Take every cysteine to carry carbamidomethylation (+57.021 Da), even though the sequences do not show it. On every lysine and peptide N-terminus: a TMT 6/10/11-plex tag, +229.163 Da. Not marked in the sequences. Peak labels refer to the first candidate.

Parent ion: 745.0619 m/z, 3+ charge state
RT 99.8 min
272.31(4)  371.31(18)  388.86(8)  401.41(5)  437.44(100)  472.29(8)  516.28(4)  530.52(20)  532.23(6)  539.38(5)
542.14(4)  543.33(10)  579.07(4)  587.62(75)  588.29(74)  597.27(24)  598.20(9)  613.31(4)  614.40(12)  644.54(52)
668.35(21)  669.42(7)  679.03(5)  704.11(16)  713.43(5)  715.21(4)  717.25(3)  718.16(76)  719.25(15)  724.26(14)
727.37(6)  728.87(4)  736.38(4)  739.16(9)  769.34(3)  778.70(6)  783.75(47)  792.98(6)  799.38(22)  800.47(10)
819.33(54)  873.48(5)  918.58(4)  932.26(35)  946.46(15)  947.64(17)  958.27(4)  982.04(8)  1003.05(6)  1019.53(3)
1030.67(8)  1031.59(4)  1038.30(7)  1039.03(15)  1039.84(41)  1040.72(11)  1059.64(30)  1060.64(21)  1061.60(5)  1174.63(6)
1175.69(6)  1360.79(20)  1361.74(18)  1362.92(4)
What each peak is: 272.31 -> y2 | 371.31 -> y3 | 437.44 -> b5++ | 530.52 -> y9++ or b7++ | 587.62 -> y10++ or b8++ | 597.27 -> y5 | 598.20 -> y5 isotope | 644.54 -> b2 or b9++ | 668.35 -> y6 | 669.42 -> y6 isotope | 718.16 -> b10++ | 783.75 -> b11++ | 799.38 -> y7 | 800.47 -> y7 isotope | 819.33 -> b12++ | 873.48 -> b5 | 932.26 -> b14++ | 946.46 -> y8 | 1059.64 -> y9 or b7 | 1360.79 -> y12 | 1361.74 -> y12 isotope
Assignment: GKGGDGEDLFMAPEVPR [almost certain]
Elemental formula: C92[13C]8H159N23[15N]2O30S
Matched intensity: 61%
Backbone bonds with an ion: 7 of 16
Species: Paratrimastix pyriformis

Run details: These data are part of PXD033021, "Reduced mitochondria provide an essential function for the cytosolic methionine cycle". This one is from Paratrimastix pyriformis. Recorded for this sample: material: cells; tmt channels: differential centrifugation subcellular fractions (LOPIT). Enzymatic digestion was performed using trypsin. Instrument: Orbitrap Fusion, CID. Low-resolution MS/MS; allow 0.5 m/z on fragment masses.